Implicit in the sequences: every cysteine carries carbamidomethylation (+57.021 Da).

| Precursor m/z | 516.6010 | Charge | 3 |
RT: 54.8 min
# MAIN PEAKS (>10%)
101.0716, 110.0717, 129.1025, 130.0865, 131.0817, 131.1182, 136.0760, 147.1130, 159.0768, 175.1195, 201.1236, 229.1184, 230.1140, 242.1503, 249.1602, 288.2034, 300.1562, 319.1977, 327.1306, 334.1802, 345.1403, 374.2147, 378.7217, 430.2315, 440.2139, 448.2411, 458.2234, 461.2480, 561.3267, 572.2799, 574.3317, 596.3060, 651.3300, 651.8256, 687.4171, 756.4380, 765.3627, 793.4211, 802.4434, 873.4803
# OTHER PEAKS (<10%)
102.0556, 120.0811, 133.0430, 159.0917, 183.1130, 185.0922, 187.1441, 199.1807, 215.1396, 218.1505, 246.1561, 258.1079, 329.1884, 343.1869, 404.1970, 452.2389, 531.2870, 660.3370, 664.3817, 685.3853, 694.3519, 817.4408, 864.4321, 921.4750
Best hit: DLQDKNCLLETAK (90%)
Mods: only the fixed ones | Molecular formula: C64H110N18O24S | Calculated monoisotopic mass: 1546.7661 Da | Mass error: +9.7 ppm | Matched intensity: 25% | Backbone bonds with an ion: 7 of 12 | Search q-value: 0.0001 | Source protein: Rho-associated protein kinase 2 (Rock2, P70336) | Protein's organism: Mus musculus
Fragment ions:
101.0716  immonium Q
102.0556  immonium E
129.1025  y1-H2O
130.0865  y1-NH3
133.0430  immonium C(cam)
147.1130  y1
201.1236  a2
218.1505  y2
229.1184  b2
319.1977  y3
430.2315  y4-H2O
448.2411  y4
561.3267  y5
596.3060  y10 2+
651.3300  y11-H2O 2+
651.8256  y11-NH3 2+
660.3370  y11 2+
Likely interfering peptide: SAADLISQAR (2+), giving b2 159.0768, y1 175.1195, b3 230.1140, y2 246.1561, b4 345.1403, y3 374.2147, b5 458.2234, y4 461.2480, y5 574.3317, y6 687.4171, y7 802.4434, y8 873.4803

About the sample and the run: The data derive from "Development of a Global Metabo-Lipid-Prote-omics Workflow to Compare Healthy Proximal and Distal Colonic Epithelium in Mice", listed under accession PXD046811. organism=Mus musculus. The digesting enzyme was trypsin. The measurements used Q Exactive HF-X as the mass spectrometer and HCD for fragmentation.